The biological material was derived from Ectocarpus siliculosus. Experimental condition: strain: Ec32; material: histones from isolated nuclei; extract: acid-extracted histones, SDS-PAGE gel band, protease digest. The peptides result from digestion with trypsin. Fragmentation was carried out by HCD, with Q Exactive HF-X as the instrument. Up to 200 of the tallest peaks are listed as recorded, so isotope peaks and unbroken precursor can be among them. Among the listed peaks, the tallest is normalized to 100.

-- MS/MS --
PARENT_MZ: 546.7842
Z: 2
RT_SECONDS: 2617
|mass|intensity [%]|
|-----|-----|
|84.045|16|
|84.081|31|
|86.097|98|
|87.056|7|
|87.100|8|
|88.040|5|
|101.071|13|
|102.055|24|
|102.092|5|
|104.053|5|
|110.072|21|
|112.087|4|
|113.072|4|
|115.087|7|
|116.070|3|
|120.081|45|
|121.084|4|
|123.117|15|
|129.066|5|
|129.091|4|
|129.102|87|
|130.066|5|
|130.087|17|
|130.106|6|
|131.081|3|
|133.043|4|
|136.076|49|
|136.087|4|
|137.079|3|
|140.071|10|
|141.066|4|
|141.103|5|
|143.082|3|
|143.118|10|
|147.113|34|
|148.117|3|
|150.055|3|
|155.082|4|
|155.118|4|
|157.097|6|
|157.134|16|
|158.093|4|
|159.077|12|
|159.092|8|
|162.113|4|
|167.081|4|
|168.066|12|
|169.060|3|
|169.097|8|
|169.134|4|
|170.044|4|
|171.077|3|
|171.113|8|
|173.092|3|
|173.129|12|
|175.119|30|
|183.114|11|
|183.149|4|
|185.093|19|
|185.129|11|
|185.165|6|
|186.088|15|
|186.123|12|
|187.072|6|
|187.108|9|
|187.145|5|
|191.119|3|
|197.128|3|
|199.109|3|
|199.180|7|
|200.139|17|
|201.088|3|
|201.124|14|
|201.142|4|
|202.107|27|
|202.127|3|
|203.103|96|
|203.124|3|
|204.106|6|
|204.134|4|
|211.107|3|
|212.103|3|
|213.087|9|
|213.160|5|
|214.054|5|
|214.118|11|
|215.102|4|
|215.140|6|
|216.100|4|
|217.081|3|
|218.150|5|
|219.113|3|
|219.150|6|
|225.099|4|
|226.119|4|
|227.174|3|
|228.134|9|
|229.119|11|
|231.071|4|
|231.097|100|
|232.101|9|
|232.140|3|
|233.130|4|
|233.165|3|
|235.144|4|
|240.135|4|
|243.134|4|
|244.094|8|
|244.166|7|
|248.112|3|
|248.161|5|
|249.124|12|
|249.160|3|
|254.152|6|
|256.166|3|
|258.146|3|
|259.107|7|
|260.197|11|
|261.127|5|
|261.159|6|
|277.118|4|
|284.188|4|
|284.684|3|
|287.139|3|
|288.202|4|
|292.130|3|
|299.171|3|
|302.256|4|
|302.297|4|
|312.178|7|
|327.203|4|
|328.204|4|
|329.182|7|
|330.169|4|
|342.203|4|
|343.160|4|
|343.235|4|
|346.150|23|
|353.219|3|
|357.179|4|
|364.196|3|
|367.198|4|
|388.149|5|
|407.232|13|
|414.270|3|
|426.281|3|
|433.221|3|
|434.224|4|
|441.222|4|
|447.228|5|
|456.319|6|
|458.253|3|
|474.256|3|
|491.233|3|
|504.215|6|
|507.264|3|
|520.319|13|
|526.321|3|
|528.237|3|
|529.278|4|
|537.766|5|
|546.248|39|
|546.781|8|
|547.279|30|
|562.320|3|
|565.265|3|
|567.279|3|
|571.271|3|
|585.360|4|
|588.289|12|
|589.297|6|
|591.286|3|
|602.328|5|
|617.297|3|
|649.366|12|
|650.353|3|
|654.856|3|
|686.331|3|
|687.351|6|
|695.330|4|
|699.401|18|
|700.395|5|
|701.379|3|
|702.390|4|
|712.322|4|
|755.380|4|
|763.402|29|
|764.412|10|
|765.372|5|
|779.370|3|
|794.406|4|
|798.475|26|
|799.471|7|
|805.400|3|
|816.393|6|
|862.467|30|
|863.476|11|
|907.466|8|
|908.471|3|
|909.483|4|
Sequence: TEVNELM(ox)LK [99%]
Monoisotopic mass: 1091.5533 Da
Explained intensity: 41%
Cleavages seen: 7 of 8
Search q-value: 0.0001
Species: Ectocarpus siliculosus
Observed mass: 1091.554 Da
Residues the ladder does not order: T1-E2
Fragment assignments: imm(E-H2O) 84.045 | imm(K-NH3) 84.081 | imm(L/I) 86.097 | imm(N) 87.056 | imm(L/I) iso1 87.100 | imm(E) 102.055 | imm(M) 104.053 | y1-H2O 129.102 | y1-NH3 130.087 | y1-H2O iso1 130.106 | y1 147.113 | y1 iso1 148.117 | a2 203.103 | a2 iso1 204.106 | b2-H2O 213.087 | b2 231.097 | b2 iso1 232.101 | y2 260.197 | b3 330.169 | internal-EVN 343.160 | y3-CH4SO 343.235 | internal-NEL 357.179 | y3 407.232 | y4-CH4SO 456.319 | internal-NELM(ox) 504.215 | y4 520.319 | p 2+ 546.781 | y5-CH4SO 585.360 | y5 649.366 | b6 686.331 | y6-CH4SO 699.401 | y6 763.402 | y6 iso1 764.412 | y7-CH4SO 798.475 | y7 862.467 | y7 iso1 863.476